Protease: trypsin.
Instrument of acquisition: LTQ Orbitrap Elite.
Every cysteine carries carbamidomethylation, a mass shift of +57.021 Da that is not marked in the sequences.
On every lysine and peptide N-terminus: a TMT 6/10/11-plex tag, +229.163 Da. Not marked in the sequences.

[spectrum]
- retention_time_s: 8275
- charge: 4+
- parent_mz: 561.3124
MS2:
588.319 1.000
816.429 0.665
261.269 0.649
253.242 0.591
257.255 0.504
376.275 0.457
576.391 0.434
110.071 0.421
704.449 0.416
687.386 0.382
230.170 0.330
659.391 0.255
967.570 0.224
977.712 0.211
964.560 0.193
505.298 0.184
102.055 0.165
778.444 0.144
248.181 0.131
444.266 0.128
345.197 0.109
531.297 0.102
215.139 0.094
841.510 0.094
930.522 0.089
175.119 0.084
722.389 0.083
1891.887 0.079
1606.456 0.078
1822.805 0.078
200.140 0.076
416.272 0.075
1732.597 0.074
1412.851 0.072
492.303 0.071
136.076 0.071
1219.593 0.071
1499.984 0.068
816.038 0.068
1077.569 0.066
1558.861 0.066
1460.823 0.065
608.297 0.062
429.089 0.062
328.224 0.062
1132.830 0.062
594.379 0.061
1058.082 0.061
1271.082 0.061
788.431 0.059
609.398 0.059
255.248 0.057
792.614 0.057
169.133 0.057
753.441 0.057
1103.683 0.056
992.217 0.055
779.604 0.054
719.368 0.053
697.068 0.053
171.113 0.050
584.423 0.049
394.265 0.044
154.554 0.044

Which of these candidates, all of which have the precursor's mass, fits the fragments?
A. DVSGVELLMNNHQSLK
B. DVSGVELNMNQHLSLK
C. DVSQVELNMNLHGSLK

DVSGVELLMNNHQSLK, candidate A. In terms of matched b and y ions, the counts are 10 for A, 8 for B and 5 for C.

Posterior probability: 99%
Interpreted peaks: 588.32 b4 | 816.43 b6 | 376.28 y1 | 576.39 y3 | 110.07 Imm-H | 704.45 y4 | 687.39 b5 | 230.17 whole tag | 659.39 a5 | 102.06 Imm-E | 444.27 b2 | 345.20 b1 | 531.30 b3 | 841.51 y5 | 416.27 a2 | 788.43 a6